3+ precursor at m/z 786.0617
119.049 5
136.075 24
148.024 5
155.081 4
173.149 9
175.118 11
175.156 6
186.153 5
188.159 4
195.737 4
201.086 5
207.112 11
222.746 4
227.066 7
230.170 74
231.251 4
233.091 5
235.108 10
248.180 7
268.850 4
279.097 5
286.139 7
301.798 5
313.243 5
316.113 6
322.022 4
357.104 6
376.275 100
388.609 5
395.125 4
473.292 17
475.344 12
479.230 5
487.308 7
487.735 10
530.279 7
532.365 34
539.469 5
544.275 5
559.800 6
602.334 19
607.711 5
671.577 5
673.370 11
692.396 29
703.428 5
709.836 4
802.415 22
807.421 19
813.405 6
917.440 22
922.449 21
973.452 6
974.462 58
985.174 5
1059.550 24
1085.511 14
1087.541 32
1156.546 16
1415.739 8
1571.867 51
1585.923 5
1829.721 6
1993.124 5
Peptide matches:
  DK(+229.16)EAEDGIIAYDDC(+57.02)GVK(+229.16) 0.99
Molecular formula: C95[13C]8H164N22[15N]2O36S
Matched intensity: 71%
Organism: Mus musculus
Stretches of unproven order: D1-K2
Fragment annotation:
| m/z | ion |
|---|---|
| 136.075 | Imm-Y |
| 201.086 | int(EA) |
| 207.112 | int(AY-CO) |
| 230.170 | cleaved tag |
| 235.108 | int(AY) |
| 279.097 | int(YD) |
| 286.139 | int(DGI) |
| 316.113 | int(AED) |
| 376.275 | y1 |
| 473.292 | b2 |
| 475.344 | y2 |
| 487.308 | int(K(+229.16)E) |
| 487.735 | b7 2+ |
| 532.365 | y3 |
| 544.275 | b8 2+ |
| 602.334 | b3 |
| 673.370 | b4 |
| 692.396 | y4 |
| 802.415 | b5 |
| 807.421 | y5 |
| 917.440 | b6 |
| 922.449 | y6 |
| 974.462 | b7 |
| 1059.550 | a8 |
| 1085.511 | y7 |
| 1087.541 | b8 |
| 1156.546 | y8 |

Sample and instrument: The sample originates from Mus musculus. Recorded for this sample: strain: C57BL/6J; genotype: wild type. The sample was digested using trypsin. These spectra were measured on Orbitrap Fusion Lumos.